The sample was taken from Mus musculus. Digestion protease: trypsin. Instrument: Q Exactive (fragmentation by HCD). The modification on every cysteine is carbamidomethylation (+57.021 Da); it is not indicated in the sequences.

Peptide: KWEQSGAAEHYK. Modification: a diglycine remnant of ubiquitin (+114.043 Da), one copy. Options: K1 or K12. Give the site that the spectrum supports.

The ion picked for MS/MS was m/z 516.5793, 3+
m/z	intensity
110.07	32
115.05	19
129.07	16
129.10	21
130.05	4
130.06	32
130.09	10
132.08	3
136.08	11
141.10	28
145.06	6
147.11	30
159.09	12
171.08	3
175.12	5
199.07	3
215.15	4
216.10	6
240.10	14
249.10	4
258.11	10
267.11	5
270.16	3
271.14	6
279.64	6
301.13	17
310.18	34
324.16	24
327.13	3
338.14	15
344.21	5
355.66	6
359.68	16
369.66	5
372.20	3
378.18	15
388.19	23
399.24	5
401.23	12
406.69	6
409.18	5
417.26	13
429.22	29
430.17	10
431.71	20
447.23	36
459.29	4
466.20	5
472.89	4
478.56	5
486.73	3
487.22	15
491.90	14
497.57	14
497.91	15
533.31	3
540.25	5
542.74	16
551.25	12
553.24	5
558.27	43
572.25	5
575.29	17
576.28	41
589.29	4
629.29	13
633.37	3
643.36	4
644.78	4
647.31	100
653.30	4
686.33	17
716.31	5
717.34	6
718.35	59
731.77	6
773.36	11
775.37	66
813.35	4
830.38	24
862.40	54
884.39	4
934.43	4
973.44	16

The evidence from y5 at 647.31, y6 at 718.35 and y7 at 775.37 fits K1 and not K12. The modification is assigned to K1: K(gg)WEQSGAAEHYK.

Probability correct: 99%
Identified fragments:
* 110.07 = Imm-H
* 129.07 = GA internal
* 129.10 = y1-H2O
* 130.09 = y1-NH3
* 136.08 = Imm-Y
* 145.06 = SG internal
* 147.11 = y1
* 159.09 = Imm-W
* 215.15 = a1
* 216.10 = QS internal
* 240.10 = EQ-H2O internal
* 249.10 = EH-H2O internal
* 258.11 = EQ internal
* 267.11 = EH internal
* 279.64 = b3 2+
* 301.13 = HY internal
* 310.18 = y2
* 324.16 = y5 2+
* 338.14 = AEH internal
* 359.68 = y6 2+
* 378.18 = b5-H2O 2+
* 388.19 = y7 2+
* 401.23 = a2
* 406.69 = b6-H2O 2+
* 409.18 = AAEH internal
* 429.22 = b2
* 430.17 = EHY internal
* 431.71 = y8 2+
* 447.23 = y3
* 486.73 = b8 2+
* 487.22 = y9-NH3 2+
* 540.25 = b3-H2O
* 542.74 = b9-NH3 2+
* 551.25 = b9 2+
* 558.27 = b3
* 576.28 = y4
* 644.78 = y11-NH3 2+
* 647.31 = y5
* 653.30 = y11 2+
* 686.33 = b4
* 718.35 = y6
* 773.36 = b5
* 775.37 = y7
* 813.35 = b6-NH3
* 830.38 = b6
* 862.40 = y8
* 884.39 = b7-NH3
* 973.44 = y9-NH3